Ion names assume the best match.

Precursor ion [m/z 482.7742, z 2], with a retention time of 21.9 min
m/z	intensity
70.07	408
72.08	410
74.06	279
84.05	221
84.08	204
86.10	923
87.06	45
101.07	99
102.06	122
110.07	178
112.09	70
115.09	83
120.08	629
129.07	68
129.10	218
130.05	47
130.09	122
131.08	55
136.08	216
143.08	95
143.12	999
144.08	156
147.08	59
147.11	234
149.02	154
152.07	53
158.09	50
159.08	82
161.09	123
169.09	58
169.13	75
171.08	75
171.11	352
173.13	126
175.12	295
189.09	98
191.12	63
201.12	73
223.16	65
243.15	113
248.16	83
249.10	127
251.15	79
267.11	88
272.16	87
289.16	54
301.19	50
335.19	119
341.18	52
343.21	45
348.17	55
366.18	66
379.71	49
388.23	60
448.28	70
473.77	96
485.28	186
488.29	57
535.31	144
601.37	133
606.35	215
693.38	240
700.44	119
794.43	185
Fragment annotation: 143.12: a2 | 86.10: Imm-L/I | 171.11: b2 | 74.06: Imm-T | 693.38: y7 | 147.11: y1 | 129.10: y1-H2O | 606.35: y6 | 84.08: Imm-K-NH3 | 794.43: y8 | 535.31: y5 | 130.09: y1-NH3 | 335.19: y3 | 473.77: precursor-H2O 2+ | 272.16: b3 | 248.16: y2 | 448.28: y4 | 341.18: b4-H2O
Possible identities:
#1 GLTSASLSTK, probability 0.99
Modifications: none
Formula: C40H73N11O16
Mass error: +10.5 ppm
Bond coverage: 8 of 9
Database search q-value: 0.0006
Protein: Pituitary homeobox 2 (PITX2, Q99697)
Residues: 183-192
Taxon: Homo sapiens
Precursor neutral mass: 963.534 Da
Residues the ladder does not order: G1-L2

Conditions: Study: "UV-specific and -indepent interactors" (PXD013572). Taxonomy: Homo sapiens. Chromatin-enriched fractions, benzonase-solubilised, GFP-Trap pull-down 1 h after UV-C (20 J/m2) or mock; on-bead trypsin digestion, C18 StageTip desalting; EASY-nLC 1000 C18 nanoLC, Q Exactive positive-mode top-7 DDA, label-free quantification in MaxQuant. Protease: trypsin. Data were collected with HCD fragmentation on Q Exactive.